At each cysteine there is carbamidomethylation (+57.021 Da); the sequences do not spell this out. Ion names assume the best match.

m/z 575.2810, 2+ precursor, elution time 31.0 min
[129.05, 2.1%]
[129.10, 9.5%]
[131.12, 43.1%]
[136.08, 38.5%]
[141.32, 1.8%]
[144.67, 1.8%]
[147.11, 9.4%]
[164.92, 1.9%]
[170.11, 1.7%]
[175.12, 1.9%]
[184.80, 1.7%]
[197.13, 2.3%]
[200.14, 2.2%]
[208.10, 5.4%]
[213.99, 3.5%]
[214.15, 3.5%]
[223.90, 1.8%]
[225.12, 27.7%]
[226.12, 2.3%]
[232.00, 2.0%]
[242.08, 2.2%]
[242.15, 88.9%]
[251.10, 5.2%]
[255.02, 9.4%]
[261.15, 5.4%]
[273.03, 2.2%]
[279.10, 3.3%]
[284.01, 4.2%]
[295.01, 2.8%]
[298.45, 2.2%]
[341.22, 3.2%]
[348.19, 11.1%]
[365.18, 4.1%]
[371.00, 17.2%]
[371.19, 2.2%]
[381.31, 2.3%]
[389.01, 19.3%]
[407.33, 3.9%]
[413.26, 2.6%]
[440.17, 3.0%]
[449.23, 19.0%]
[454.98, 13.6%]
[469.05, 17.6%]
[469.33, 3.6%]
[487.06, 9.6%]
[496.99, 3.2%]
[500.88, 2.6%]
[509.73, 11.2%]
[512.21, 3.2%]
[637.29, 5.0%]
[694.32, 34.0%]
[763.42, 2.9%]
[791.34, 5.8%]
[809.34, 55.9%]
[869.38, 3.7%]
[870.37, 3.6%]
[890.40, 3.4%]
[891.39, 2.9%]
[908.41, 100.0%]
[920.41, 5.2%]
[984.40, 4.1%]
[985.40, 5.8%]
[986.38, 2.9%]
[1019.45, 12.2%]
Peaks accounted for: y1-H2O 129.10, y1 147.11, a2 214.15, b2-NH3 225.12, b2 242.15, y2 261.15, b3 341.22, y3 348.19, y4 449.23, y10-H2O++ 509.73, y6 637.29, y7 694.32, y8-H2O 791.34, y8 809.34, y9-H2O 890.40, y9-NH3 891.39, y9 908.41, y10-NH3 1019.45
Hits:
1. LQVDGGMTSNK: 99%
PTMs: none | Chemical formula: C46H80N14O18S | Calculated monoisotopic mass: 1148.5496 Da | Cleavages seen: 8 of 10 | Order not shown by the fragments: L1-Q2, G6-M7

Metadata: Sample: Homo sapiens. MS/MS fragmentation: HCD.